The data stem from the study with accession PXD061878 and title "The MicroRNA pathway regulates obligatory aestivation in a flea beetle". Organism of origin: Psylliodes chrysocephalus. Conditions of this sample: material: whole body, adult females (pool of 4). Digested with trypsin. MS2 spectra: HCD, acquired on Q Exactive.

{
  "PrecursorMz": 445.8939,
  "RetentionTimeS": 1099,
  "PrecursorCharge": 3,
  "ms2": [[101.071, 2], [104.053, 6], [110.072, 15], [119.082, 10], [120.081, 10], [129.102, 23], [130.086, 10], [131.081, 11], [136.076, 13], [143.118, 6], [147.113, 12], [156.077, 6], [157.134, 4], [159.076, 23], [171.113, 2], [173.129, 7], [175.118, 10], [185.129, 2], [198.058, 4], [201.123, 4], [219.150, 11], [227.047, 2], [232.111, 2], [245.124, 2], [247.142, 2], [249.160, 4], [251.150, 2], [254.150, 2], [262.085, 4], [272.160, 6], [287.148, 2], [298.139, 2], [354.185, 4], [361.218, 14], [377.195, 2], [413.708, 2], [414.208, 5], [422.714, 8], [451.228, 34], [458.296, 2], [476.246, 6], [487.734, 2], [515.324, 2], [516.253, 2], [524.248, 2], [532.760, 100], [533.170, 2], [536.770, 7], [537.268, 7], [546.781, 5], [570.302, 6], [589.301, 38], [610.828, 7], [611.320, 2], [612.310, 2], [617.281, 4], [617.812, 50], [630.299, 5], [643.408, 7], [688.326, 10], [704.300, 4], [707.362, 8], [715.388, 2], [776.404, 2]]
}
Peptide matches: {"TGLYGRPDDVSR": "99%"}
Intensity explained: 60%; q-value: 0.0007; From protein: Collagen IV NC1 domain-containing protein (PSYICH_LOCUS8565, A0A9P0D0J9); Residues: 33-44; Observed mass: 1334.660 Da
Fragment assignments: 131.081 [a2] | 136.076 [imm(Y)] | 143.118 [internal-GL-28] | 159.076 [b2] | 171.113 [internal-GL] | 175.118 [y1] | 245.124 [y2-17] | 254.150 [b3-18] | 272.160 [b3] | 361.218 [y3] | 377.195 [internal-YGR] | 413.708 [y7-18^2] | 414.208 [y7-17^2] | 422.714 [y7^2] | 451.228 [y8^2] | 476.246 [y4] | 524.248 [y9-17^2] | 532.760 [y9^2] | 589.301 [y10^2] | 617.812 [y11^2] | 688.326 [y6]